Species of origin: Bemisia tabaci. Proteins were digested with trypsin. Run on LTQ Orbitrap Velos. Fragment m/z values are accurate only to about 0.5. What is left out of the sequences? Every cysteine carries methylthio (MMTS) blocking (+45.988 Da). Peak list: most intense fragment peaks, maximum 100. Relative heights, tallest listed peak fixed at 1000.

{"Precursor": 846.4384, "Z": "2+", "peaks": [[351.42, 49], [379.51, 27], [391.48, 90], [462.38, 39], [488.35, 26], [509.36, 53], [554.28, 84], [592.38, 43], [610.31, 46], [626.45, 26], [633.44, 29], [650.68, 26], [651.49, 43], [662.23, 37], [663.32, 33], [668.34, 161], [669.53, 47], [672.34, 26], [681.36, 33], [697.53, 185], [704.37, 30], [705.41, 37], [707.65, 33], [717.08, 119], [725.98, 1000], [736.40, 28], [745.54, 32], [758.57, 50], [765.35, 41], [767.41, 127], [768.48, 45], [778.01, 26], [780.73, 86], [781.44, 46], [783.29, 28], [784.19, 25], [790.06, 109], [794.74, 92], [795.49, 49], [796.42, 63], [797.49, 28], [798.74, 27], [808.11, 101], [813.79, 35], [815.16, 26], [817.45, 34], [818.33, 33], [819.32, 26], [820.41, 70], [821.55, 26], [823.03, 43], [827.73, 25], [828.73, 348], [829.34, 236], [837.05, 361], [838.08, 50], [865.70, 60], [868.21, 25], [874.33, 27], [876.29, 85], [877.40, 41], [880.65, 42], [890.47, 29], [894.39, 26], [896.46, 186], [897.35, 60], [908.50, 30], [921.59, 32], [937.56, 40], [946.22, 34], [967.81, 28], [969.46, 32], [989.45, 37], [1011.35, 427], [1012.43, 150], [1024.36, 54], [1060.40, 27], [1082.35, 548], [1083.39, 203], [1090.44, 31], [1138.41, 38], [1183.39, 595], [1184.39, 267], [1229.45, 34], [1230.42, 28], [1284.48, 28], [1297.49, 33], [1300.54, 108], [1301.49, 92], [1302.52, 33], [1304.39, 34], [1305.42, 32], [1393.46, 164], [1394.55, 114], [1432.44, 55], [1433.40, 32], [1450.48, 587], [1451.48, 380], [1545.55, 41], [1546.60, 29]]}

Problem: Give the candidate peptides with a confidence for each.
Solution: LQGPITADEVNYMLK
Reliability: firm, 99%
Other possibilities: -

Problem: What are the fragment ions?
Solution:
| m/z | ion |
|---|---|
| 725.98 | y13^2+ |
| 1183.39 | y10 |
| 1450.48 | y13 |
| 1082.35 | y9 |
| 1011.35 | y8 |
| 1451.48 | y13 iso1 |
| 837.05 | parent-18^2+ |
| 1184.39 | y10 iso1 |
| 1083.39 | y9 iso1 |
| 896.46 | y7 |
| 697.53 | y12^2+ |
| 1393.46 | y12 |
| 668.34 | y5 |
| 1012.43 | y8 iso1 |
| 767.41 | y6 |
| 1394.55 | y12 iso1 |
| 790.06 | y14^2+ |
| 780.73 | y14-18^2+ |
| 554.28 | y4 |
| 796.42 | b8 |
| 1024.36 | b10 |
| 509.36 | b5 |
| 669.53 | y5 iso1 |
| 610.31 | b6 |
| 768.48 | y6 iso1 |
| 1545.55 | b14 |
| 1138.41 | b11 |
| 681.36 | b7 |
| 1546.60 | b14 iso1 |
| 1284.48 | b12-17 |
| 797.49 | b8 iso1 |

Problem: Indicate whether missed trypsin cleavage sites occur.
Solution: No missed sites.